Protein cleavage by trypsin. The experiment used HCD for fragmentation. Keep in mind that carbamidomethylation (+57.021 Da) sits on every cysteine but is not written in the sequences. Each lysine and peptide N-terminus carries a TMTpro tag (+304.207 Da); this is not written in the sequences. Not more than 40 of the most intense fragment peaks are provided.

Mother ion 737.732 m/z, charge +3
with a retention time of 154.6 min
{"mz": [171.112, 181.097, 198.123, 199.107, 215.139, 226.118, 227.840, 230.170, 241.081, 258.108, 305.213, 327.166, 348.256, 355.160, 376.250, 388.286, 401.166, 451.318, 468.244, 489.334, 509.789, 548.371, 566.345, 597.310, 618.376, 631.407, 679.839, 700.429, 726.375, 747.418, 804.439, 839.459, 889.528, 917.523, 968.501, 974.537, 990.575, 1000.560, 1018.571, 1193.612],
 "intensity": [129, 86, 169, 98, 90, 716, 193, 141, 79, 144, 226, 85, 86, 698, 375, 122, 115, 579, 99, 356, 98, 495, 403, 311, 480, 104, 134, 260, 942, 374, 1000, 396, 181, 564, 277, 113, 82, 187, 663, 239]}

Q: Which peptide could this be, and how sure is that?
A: ALEEGLTPQEICDK
Confidence in the match: 0.99

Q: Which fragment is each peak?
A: {"internal GL": 171.11, "internal TP-H2O": 181.10, "internal PQ-CO": 198.12, "internal TP": 199.11, "internal LT": 215.14, "internal PQ": 226.12, "internal QE": 258.11, "intact tag": 305.21, "internal TPQ": 327.17, "a1+": 348.26, "internal PQE": 355.16, "b1+": 376.25, "y1+": 451.32, "internal PQEI": 468.24, "b2+": 489.33, "y2+": 566.35, "y7++": 597.31, "b3+": 618.38, "y3+": 726.38, "b4+": 747.42, "b5+": 804.44, "y4+": 839.46, "a6+": 889.53, "b6+": 917.52, "y5+": 968.50, "a7+": 990.58, "b7-H2O+": 1000.56, "b7+": 1018.57, "y7+": 1193.61}

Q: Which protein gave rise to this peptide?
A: Methionine--tRNA ligase, cytoplasmic (MARS1, P56192), residues 322 to 335.